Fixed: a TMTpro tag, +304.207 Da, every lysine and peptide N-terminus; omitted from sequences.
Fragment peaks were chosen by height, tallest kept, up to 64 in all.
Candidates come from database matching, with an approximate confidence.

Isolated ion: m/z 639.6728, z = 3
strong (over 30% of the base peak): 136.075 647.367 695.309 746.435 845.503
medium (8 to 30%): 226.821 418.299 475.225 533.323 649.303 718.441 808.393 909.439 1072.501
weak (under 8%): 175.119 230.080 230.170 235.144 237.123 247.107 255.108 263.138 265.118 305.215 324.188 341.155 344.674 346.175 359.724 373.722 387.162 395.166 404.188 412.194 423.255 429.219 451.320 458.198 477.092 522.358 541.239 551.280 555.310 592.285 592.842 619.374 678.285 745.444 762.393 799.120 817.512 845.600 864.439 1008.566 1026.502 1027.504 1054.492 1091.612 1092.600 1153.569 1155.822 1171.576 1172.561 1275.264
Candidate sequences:
* LDNVVYTLGYANS(fo)R (good, 90%)
Calculated monoisotopic mass: 1915.9964 Da
Error: +0.1 ppm
Bond coverage: 11 of 13
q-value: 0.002
Source protein: Small ribosomal subunit protein uS4A (rpsD1, Q6MJ35)
Residues: 100-113
Neutral mass: 1915.997 Da
Order taken from the database: G9-Y10, N12-S13
Marked peaks:
Imm-Y 136.08
y1 175.12
internal-VY-CO 235.14
internal-YT-CO 237.12
internal-YT-H2O 247.11
internal-VY 263.14
internal-YT 265.12
whole tag 305.22
y3-NH3 387.16
y3 404.19
b1 418.30
y4-NH3 458.20
y4 475.23
b2 533.32
a3 619.37
b3 647.37
y6-NH3 678.29
y6 695.31
a4 718.44
b4 746.44
y7 808.39
a5 817.51
b5 845.50
y8 909.44
b6 1008.57
y9-H2O 1054.49
y9 1072.50
b7-H2O 1091.61
y10-H2O 1153.57
y10 1171.58

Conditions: The digesting enzyme was trypsin. Data were collected on Orbitrap Fusion Lumos.